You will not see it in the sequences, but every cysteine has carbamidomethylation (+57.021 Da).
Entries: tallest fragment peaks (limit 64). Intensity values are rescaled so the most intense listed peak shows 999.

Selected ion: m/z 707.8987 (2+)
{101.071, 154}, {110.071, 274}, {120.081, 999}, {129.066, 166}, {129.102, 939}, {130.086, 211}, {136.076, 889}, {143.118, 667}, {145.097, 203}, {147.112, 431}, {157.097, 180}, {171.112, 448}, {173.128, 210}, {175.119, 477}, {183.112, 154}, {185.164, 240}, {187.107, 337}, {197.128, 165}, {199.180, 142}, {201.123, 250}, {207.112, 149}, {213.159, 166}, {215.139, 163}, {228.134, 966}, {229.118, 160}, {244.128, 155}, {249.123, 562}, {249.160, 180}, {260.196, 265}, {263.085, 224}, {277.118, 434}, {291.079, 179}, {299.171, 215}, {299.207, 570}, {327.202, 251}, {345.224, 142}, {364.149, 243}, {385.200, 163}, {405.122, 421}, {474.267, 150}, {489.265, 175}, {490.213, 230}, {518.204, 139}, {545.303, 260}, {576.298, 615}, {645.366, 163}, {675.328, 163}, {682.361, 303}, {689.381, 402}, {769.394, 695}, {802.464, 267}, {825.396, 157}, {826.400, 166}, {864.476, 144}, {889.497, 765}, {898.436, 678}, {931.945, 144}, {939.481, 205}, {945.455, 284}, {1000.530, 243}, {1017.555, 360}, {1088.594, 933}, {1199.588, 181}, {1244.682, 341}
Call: AVGVAQSLISNDLK (0.99)
Chemical formula: C61H107N17O21; Calculated monoisotopic mass: 1413.7827 Da; Precursor error: +0.1 ppm; Explained intensity: 43%; Bond coverage: 11 of 13; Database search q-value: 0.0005; Precursor neutral mass: 1413.783 Da; Order taken from the database: A1-V2, N11-D12
Fragment annotation: b3 = 228.13; y1-18 = 129.10; y10 = 1088.59; y8 = 889.50; a2 = 143.12; y5 = 576.30; a4 = 299.21; b2 = 171.11; y1 = 147.11; y6 = 689.38; y9 = 1017.56; y12 = 1244.68; y7 = 802.46; y2 = 260.20; b4 = 327.20; y9-17 = 1000.53; int VAQ = 299.17; y1-17 = 130.09; y4 = 489.27; immonium Q = 101.07

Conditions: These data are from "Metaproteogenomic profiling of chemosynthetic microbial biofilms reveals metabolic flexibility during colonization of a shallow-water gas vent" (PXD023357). Recorded for this sample: organism: microbial mat metagenome (Epsilon- and Gammaproteobacteria); material: filamentous microbial biofilm; setting: shallow-water marine gas vent, about 3 m depth; extract: total protein, Laemmli buffer and urea, in-gel trypsin digest; method: label-free nanoLC-MS/MS, C18, Q Exactive HF, data-dependent acquisition. Protease: trypsin.